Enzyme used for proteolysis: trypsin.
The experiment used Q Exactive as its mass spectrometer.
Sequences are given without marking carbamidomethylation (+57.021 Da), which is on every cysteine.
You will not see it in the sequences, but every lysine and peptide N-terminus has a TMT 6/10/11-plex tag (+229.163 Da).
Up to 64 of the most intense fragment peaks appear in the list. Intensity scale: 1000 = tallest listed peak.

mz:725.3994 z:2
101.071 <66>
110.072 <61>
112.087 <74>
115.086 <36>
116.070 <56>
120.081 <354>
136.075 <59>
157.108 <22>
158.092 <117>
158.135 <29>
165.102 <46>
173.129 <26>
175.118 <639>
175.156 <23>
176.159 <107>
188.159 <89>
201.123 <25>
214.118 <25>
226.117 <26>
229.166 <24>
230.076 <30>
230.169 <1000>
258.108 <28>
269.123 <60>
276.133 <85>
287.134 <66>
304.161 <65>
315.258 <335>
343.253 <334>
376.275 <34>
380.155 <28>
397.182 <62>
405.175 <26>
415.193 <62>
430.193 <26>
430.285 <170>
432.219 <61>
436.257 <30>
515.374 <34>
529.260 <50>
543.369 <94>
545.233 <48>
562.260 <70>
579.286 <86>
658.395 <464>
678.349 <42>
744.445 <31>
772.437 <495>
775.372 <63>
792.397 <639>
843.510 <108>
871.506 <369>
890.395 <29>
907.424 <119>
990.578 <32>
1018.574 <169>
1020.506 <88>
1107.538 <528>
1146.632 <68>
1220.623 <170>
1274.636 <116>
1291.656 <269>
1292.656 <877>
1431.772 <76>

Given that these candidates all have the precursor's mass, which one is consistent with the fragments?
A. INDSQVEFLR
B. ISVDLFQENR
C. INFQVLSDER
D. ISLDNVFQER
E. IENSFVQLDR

ISLDNVFQER (D).

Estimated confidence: 99%
Identified fragments: intact tag at 230.169; y6 at 792.397; y1 at 175.118; y9 at 1107.538; b5 at 772.437; b4 at 658.395; b6 at 871.506; immonium F at 120.081; a1 at 315.258; b1 at 343.253; b2 at 430.285; b7 at 1018.574; y7 at 907.424; y1-NH3 at 158.092; a6 at 843.510; b3 at 543.369; y8 at 1020.506; y4 at 579.286; internal FQ at 276.133; immonium R-NH3 at 112.087; y4-NH3 at 562.260; b8 at 1146.632; immonium Q at 101.071; y2-NH3 at 287.134; y2 at 304.161; y6-NH3 at 775.372; y3-NH3 at 415.193; y3 at 432.219; y5 at 678.349; a3 at 515.374; a7 at 990.578; a5 at 744.445; internal DN at 230.076; y7-NH3 at 890.395; internal QE at 258.108; internal SLDN at 430.193; internal FQE at 405.175; internal SL-CO at 173.129; internal NV at 214.118; internal SL at 201.123; y1-H2O at 157.108